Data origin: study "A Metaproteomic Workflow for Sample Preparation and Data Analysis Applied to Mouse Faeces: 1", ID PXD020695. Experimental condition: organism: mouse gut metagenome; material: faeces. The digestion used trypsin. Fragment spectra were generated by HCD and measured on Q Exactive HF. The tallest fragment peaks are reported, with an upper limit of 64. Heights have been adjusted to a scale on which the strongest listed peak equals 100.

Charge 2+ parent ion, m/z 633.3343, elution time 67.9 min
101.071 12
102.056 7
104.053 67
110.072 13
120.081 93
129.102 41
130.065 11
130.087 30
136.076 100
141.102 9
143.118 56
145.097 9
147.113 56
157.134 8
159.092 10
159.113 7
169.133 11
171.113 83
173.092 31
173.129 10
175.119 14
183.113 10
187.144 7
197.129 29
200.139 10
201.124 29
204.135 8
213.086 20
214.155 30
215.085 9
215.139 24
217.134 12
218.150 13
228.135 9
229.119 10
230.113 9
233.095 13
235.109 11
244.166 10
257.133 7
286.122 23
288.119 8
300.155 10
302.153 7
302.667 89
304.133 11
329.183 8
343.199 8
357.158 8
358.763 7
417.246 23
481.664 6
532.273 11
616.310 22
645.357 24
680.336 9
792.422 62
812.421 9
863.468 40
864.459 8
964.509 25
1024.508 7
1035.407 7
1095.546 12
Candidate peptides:
1. VAMTAFLDAQAK [very high]
Mods: none
Precursor mass error: +4.3 ppm
Explained intensity: 59%
Cleavages seen: 9 of 11
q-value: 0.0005
Stretches of unproven order: V1-A2, A9-Q10
Marked peaks:
120.081 → imm(F)
171.113 → b2
104.053 → imm(M)
792.422 → y7
143.118 → a2
147.113 → y1
129.102 → y1-H2O
863.468 → y8
173.092 → int(TA)
130.087 → y1-NH3
201.124 → y2-NH3
964.509 → y9
645.357 → y6
417.246 → y4
286.122 → int(AMT-H2O)
233.095 → int(MT)
218.150 → y2
1095.546 → y10
101.071 → imm(Q)
532.273 → y5
304.133 → int(AMT)
300.155 → int(LDA)
229.119 → int(LD)
200.139 → y2-H2O
145.097 → int(TA-CO)
215.085 → int(MT-H2O)
329.183 → y3-NH3
302.153 → b3